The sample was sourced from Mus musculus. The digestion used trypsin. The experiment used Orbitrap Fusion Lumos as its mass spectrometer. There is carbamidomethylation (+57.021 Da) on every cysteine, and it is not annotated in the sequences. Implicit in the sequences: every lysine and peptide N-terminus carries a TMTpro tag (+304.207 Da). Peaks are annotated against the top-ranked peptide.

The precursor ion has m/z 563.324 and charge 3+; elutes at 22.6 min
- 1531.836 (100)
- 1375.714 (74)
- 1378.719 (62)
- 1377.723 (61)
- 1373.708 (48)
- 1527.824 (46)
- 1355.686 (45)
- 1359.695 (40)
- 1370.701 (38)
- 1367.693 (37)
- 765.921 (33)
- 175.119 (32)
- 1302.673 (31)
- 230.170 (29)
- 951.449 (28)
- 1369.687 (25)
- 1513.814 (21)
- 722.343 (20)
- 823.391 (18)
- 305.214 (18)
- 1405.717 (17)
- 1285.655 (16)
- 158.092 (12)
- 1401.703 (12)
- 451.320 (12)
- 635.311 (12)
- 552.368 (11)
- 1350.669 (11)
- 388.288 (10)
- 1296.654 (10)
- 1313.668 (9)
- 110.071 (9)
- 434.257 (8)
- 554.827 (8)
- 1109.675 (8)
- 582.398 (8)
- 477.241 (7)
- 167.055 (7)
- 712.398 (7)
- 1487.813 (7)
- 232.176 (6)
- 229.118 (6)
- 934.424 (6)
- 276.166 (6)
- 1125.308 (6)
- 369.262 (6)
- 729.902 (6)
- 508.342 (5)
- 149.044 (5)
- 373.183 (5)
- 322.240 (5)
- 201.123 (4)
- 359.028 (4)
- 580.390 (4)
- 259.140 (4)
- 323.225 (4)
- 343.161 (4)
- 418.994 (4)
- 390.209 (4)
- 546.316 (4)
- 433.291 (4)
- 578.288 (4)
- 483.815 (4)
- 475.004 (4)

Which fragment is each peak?
175.119 = y1, 276.166 = y2, 390.209 = y3, 477.241 = y4, 578.288 = y5, 635.311 = y6, 722.343 = y7, 823.391 = y8, 951.449 = y9, 369.262 = b1++, 433.291 = b2++, 483.815 = b3++, 158.092 = y1-NH3, 259.140 = y2-NH3, 373.183 = y3-NH3, 934.424 = y9-NH3, 305.214 = whole tag

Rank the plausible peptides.
KQTSGTSNTR (confidence 99%)

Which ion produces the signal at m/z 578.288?
The identity of the m/z 578.288 peak is y5: the last 5 residues (TSNTR), charge 1+.

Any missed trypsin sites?
1 altogether: after K1.

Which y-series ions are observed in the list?
y1, y2, y3, y4, y5, y6, y7, y8 and y9.